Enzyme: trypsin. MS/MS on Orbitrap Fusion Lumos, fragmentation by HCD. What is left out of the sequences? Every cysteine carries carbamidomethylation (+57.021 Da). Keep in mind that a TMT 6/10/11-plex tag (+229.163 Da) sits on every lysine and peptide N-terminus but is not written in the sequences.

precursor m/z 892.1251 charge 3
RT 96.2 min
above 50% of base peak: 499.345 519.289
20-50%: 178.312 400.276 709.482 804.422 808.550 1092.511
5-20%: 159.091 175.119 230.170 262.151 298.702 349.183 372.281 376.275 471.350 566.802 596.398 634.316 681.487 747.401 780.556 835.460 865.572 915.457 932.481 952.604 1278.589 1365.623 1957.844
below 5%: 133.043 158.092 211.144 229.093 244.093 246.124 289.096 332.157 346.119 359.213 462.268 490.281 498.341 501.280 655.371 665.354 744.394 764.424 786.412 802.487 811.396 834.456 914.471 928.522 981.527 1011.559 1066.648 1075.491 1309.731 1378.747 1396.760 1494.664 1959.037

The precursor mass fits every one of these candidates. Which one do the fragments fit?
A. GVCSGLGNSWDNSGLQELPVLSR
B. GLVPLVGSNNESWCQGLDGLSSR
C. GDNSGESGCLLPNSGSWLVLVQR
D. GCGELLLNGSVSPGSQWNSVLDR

Choice B (GLVPLVGSNNESWCQGLDGLSSR).

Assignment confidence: 99%
Annotation:
499.35  b3
519.29  y5
709.48  b5
400.28  b2
808.55  b6
1092.51  y10
804.42  y8
349.18  y3
634.32  y6
1365.62  y12
932.48  y9
1278.59  y11
159.09  Imm-W
175.12  y1
681.49  a5
865.57  b7
471.35  a3
915.46  y9-17
230.17  intact tag
780.56  a6
372.28  a2
596.40  b4
747.40  y7
952.60  b8
262.15  y2
1309.73  b11
1066.65  b9
1378.75  b12-18
914.47  y9-18
1494.66  y13
244.09  int(NE)
1075.49  y10-17
462.27  y4
1396.76  b12
289.10  int(CQ)
133.04  Imm-C(cam)
346.12  int(CQG)
786.41  y8-18
229.09  int(NN)
332.16  y3-17
158.09  y1-17
501.28  y5-18
211.14  int(PL)